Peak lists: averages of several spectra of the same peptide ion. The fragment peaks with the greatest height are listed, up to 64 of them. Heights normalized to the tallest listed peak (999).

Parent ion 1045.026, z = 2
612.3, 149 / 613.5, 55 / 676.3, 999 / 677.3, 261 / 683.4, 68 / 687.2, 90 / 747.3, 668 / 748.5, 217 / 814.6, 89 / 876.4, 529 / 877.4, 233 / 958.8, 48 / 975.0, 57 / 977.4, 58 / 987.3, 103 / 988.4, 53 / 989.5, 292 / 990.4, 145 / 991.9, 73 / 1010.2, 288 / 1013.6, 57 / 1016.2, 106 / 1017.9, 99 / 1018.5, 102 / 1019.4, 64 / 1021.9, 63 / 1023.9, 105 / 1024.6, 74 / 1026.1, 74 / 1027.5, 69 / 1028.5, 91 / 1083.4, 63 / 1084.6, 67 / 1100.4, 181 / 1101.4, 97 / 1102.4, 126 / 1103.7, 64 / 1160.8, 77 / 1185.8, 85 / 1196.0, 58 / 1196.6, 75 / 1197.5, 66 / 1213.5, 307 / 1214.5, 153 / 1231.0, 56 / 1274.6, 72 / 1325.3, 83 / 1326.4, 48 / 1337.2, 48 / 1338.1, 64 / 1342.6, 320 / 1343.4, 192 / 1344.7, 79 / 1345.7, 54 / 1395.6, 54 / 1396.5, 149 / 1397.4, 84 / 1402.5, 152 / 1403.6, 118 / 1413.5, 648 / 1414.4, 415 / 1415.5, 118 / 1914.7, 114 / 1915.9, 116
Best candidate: DILM(+15.99)VVGNEIIEAPM(+15.99)AWR - 90%
Calculated mass: 2088.0384 Da; Protein match: Glycine amidinotransferase, mitochondrial (Gatm, P50442); Protein positions: 170-187; Species: Rattus norvegicus
Annotated peaks:
612.3, 149 [none] / 613.5, 55 [none] / 676.3, 999 [y5] / 677.3, 261 [y5 iso1] / 683.4, 68 [none] / 687.2, 90 [b6] / 747.3, 668 [y6] / 748.5, 217 [none] / 814.6, 89 [none] / 876.4, 529 [y7] / 877.4, 233 [y7 iso1] / 958.8, 48 [none] / 975.0, 57 [none] / 977.4, 58 [none] / 987.3, 103 [b9] / 988.4, 53 [b9 iso1] / 989.5, 292 [y8] / 990.4, 145 [y8 iso1] / 991.9, 73 [none] / 1010.2, 288 [none] / 1013.6, 57 [none] / 1016.2, 106 [none] / 1017.9, 99 [none] / 1018.5, 102 [none] / 1019.4, 64 [none] / 1021.9, 63 [none] / 1023.9, 105 [none] / 1024.6, 74 [none] / 1026.1, 74 [none] / 1027.5, 69 [none] / 1028.5, 91 [none] / 1083.4, 63 [b10-NH3] / 1084.6, 67 [y9-H2O] / 1100.4, 181 [b10] / 1101.4, 97 [b10 iso1] / 1102.4, 126 [y9] / 1103.7, 64 [none] / 1160.8, 77 [none] / 1185.8, 85 [none] / 1196.0, 58 [none] / 1196.6, 75 [b11-NH3] / 1197.5, 66 [b11-NH3 iso1] / 1213.5, 307 [b11] / 1214.5, 153 [b11 iso1] / 1231.0, 56 [none] / 1274.6, 72 [none] / 1325.3, 83 [none] / 1326.4, 48 [none] / 1337.2, 48 [none] / 1338.1, 64 [none] / 1342.6, 320 [b12] / 1343.4, 192 [b12 iso1] / 1344.7, 79 [none] / 1345.7, 54 [none] / 1395.6, 54 [b13-H2O] / 1396.5, 149 [b13-NH3] / 1397.4, 84 [b13-NH3 iso1] / 1402.5, 152 [y12] / 1403.6, 118 [y12 iso1] / 1413.5, 648 [b13] / 1414.4, 415 [b13 iso1] / 1415.5, 118 [none] / 1914.7, 114 [b17] / 1915.9, 116 [none]

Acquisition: Species of origin: Rattus norvegicus. For these spectra the fragmentation method was CID. MS2 resolution: low (0.5 m/z tolerance).